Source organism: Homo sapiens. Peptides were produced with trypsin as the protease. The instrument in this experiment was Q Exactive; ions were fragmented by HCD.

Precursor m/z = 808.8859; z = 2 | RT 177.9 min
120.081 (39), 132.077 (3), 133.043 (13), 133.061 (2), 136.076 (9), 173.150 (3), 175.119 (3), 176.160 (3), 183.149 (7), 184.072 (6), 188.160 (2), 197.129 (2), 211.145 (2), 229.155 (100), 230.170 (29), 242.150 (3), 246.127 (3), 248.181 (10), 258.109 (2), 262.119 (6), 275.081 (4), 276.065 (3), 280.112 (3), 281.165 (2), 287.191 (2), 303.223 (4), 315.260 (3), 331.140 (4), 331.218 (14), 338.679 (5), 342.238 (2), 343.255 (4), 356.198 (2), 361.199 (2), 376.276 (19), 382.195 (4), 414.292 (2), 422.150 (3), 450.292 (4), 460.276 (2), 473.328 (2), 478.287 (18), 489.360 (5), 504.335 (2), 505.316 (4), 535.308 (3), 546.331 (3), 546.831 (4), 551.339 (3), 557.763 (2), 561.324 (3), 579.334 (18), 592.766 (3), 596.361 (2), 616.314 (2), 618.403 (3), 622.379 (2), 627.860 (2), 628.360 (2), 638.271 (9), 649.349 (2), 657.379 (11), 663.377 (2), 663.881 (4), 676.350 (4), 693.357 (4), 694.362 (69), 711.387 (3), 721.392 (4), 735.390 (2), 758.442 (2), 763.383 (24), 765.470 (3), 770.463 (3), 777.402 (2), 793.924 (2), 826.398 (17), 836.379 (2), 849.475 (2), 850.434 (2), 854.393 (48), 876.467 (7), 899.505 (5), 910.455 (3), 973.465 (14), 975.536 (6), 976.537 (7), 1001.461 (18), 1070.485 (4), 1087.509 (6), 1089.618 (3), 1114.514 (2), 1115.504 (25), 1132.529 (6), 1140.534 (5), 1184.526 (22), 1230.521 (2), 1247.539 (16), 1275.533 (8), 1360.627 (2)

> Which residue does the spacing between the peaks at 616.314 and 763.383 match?
Gap: 147.069 | Match: phenylalanine (F) | Residue mass: 147.068

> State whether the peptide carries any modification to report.
Affirmative: a TMT 6/10/11-plex tag on the N-terminus, carbamidomethylation on C5 and carbamidomethylation on C8.

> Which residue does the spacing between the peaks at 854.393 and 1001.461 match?
Observed difference: 147.068. Matching residue: phenylalanine (F). Residue mass: 147.068.

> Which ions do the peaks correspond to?
229.155 y2+ +PI | 342.238 y3+ +L | 616.314 y5+ +NC[Carbamidomethyl] | 763.383 y6+ +F | 331.218 b1+ +[TMT6plex]-T | 478.287 b2+ +F | 579.334 b3+ +T | 694.362 b4+ +D | 854.393 b5+ +C[Carbamidomethyl] | 1001.461 b6+ +F | 1115.504 b7+ +N | 1275.533 b8+ +C[Carbamidomethyl] | 211.145 y2-H2O+ | 460.276 b2-H2O+ | 561.324 b3-H2O+ | 676.350 b4-H2O+ | 836.379 b5-H2O+ | 303.223 a1+ | 450.292 a2+ | 551.339 a3+ | 826.398 a5+ | 973.465 a6+ | 1087.509 a7+ | 1247.539 a8+ | 262.119 internal-FN | 275.081 internal-NC[Carbamidomethyl] | 276.065 internal-DC[Carbamidomethyl] | 422.150 internal-C[Carbamidomethyl]FN | 120.081 F immonium | 133.043 C(cam) immonium | 230.170 whole tag

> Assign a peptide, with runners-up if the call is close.
#1 [TMT6plex]-TFTDC[Carbamidomethyl]FNC[Carbamidomethyl]LPI (confidence 99%)

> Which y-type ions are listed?
y2, y3, y5 and y6.

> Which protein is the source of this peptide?
Serine/threonine-protein phosphatase PP1-alpha catalytic subunit (PPP1CA, P62136), residues 151 to 161 (other genes whose proteins hold it: 2).

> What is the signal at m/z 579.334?
m/z 579.334 is b3+: the first 3 residues (TFT), charge 1+.